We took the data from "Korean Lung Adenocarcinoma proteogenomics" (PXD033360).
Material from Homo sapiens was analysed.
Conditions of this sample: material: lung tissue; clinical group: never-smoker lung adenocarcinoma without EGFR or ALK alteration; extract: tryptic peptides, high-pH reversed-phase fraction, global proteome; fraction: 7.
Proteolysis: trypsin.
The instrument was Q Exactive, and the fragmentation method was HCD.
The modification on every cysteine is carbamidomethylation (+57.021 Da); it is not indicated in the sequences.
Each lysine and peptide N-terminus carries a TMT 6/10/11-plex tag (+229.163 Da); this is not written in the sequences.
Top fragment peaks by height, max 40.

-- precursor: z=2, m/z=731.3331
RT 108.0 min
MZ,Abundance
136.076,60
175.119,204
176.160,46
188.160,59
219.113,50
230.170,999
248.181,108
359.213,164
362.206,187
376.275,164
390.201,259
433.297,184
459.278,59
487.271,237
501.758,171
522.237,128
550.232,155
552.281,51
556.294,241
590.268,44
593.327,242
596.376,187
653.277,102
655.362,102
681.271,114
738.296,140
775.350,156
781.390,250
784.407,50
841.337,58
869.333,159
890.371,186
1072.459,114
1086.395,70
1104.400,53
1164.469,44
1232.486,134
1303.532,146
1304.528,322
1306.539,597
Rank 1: CCMGMCGK (confidence 99%)
PTMs: only the fixed ones
Elemental formula: C51[13C]8H102N14[15N]2O16S5
Calculated monoisotopic mass: 1460.6472 Da
Mass error: +3.0 ppm
Intensity explained: 49%
Bonds covered: 7 of 7
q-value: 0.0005
Protein: Antileukoproteinase (SLPI, P03973)
Location: 117-124
Observed mass: 1460.652 Da
Residues the ladder does not order: none
Assignments: 230.170 is intact tag, 362.206 is a1, 376.275 is y1, 390.201 is b1, 433.297 is y2, 522.237 is a2, 550.232 is b2, 593.327 is y3, 653.277 is a3, 681.271 is b3, 738.296 is b4, 781.390 is y5, 841.337 is a5, 869.333 is b5, 1072.459 is y7, 1086.395 is b7